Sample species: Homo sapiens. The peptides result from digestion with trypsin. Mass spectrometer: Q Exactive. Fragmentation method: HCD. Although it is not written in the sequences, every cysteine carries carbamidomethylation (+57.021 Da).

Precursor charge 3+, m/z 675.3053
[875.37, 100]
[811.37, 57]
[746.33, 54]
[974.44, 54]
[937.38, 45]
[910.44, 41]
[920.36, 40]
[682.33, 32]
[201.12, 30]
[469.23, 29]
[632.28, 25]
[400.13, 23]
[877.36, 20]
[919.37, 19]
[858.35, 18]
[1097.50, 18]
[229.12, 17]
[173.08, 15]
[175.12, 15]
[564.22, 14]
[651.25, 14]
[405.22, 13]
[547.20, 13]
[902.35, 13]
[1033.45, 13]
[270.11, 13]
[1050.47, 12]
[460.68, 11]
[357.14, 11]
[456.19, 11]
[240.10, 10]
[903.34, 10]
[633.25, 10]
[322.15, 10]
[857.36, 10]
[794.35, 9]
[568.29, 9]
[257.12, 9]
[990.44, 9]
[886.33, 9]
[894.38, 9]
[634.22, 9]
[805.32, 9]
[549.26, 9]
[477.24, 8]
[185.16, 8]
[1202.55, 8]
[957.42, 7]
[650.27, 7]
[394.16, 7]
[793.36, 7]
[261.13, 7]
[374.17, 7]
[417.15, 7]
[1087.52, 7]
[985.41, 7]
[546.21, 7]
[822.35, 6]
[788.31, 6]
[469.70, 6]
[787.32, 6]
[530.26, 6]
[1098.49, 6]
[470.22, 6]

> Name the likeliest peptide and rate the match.
QQCFSK[+43.0058]DIVENYFM[+15.9949]R, 0.90

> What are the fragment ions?
175.12 is y1 | 201.12 is DI-CO internal | 229.12 is DI internal | 240.10 is b2-NH3 | 257.12 is b2 | 322.15 is y2 | 374.17 is SK[+43.0058]D internal | 400.13 is b3-NH3 | 405.22 is y3-CH4SO | 417.15 is b3 | 460.68 is b7-NH3 2+ | 469.23 is y3 | 546.21 is b4-H2O | 547.20 is b4-NH3 | 564.22 is b4 | 568.29 is y4-CH4SO | 632.28 is y4 | 651.25 is b5 | 682.33 is y5-CH4SO | 746.33 is y5 | 805.32 is b6-NH3 | 811.37 is y6-CH4SO | 822.35 is b6 | 857.36 is y6-H2O | 858.35 is y6-NH3 | 875.37 is y6 | 910.44 is y7-CH4SO | 919.37 is b7-H2O | 920.36 is b7-NH3 | 937.38 is b7 | 974.44 is y7 | 1050.47 is b8 | 1087.52 is y8 | 1202.55 is y9